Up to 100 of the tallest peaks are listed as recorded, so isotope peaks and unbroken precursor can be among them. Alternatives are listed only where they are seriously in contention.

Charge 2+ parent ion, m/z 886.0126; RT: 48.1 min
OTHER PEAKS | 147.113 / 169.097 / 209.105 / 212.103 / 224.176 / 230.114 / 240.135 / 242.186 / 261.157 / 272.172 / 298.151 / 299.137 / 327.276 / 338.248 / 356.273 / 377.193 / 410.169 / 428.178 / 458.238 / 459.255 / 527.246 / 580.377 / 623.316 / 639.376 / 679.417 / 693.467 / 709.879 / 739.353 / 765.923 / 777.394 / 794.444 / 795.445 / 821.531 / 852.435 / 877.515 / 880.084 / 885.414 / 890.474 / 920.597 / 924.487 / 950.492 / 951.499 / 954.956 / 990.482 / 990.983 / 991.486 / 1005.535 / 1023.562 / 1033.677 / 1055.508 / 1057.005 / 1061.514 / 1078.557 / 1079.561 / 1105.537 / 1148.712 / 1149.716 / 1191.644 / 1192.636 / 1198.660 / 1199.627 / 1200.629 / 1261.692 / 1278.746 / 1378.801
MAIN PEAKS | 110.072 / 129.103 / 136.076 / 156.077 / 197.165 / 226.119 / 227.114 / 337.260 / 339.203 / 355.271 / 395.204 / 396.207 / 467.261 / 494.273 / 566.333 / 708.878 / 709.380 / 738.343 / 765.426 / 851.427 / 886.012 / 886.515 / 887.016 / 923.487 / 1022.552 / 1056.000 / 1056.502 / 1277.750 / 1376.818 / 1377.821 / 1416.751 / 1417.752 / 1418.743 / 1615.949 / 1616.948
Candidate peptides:
#1 KLIPQLQVLDEVPAAH	99%
Modifications: none | Formula: C81H135N21O23 | Theoretical neutral mass: 1770.0040 Da | Cleavages seen: 13 of 15 | Taxon: Homo sapiens | Neutral mass: 1770.011 Da | Order taken from the database: K1-L2, P4-Q5
Identified fragments: 110.072 -> imm H | 156.077 -> y1 | 169.097 -> PA internal | 209.105 -> y2-H2O | 224.176 -> b2-H2O | 226.119 -> PQ internal | 227.114 -> y2 | 240.135 -> PAA internal | 242.186 -> b2 | 298.151 -> y3 | 327.276 -> a3 | 337.260 -> b3-H2O | 338.248 -> b3-NH3 | 339.203 -> IPQ internal | 355.271 -> b3 | 356.273 -> b3 iso1 | 377.193 -> y4-H2O | 395.204 -> y4 | 396.207 -> y4 iso1 | 467.261 -> PQLQ internal | 494.273 -> y5 | 566.333 -> PQLQV internal | 580.377 -> b5 | 623.316 -> y6 | 639.376 -> b11^2 | 679.417 -> PQLQVL internal | 693.467 -> b6 | 708.878 -> y13^2 | 709.380 -> y13^2 iso1 | 709.879 -> y13^2 iso2 | 738.343 -> y7 | 739.353 -> y7 iso1 | 765.426 -> y14^2 | 765.923 -> y14^2 iso1 | 821.531 -> b7 | 851.427 -> y8 | 852.435 -> y8 iso1 | 886.012 -> prec^2 | 886.515 -> prec^2 iso1 | 887.016 -> prec^2 iso2 | 920.597 -> b8 | 950.492 -> y9 | 951.499 -> y9 iso1 | 1033.677 -> b9 | 1078.557 -> y10 | 1079.561 -> y10 iso1 | 1148.712 -> b10 | 1149.716 -> b10 iso1 | 1191.644 -> y11 | 1277.750 -> b11 | 1278.746 -> b11 iso1 | 1376.818 -> b12 | 1377.821 -> b12 iso1 | 1416.751 -> y13 | 1417.752 -> y13 iso1 | 1615.949 -> b15 | 1616.948 -> b15 iso1

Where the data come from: Sample: Homo sapiens. Precursors were fragmented using HCD.